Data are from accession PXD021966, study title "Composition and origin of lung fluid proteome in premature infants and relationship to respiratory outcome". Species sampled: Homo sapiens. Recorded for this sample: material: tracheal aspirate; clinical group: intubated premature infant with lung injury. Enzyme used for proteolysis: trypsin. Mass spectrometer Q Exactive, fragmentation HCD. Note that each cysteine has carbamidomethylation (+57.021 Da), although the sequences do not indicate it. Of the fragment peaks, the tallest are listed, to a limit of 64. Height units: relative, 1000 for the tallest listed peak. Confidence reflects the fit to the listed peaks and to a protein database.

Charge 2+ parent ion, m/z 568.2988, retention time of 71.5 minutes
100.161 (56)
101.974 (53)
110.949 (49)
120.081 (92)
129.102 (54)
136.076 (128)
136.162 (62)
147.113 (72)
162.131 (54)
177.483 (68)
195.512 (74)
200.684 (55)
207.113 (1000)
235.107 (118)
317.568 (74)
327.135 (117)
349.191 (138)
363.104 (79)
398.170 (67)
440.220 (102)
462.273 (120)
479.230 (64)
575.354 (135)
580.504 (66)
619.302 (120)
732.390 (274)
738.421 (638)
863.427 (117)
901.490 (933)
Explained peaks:
a2 207.11
y7 901.49
y6 738.42
y3 349.19
y5 575.35
imm Y 136.08
y4 462.27
b2 235.11
int YY 327.14
int YYL 440.22
imm F 120.08
y1 147.11
b3 398.17
y1-H2O 129.10
Suggested sequence: SFYYLIMAK
Match probability: 0.99
PTMs: none | Calculated monoisotopic mass: 1134.5784 Da | Error: +4.1 ppm | Share of listed intensity explained: 75% | Bonds covered: 6 of 8 | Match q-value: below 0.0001 | Precursor neutral mass: 1134.583 Da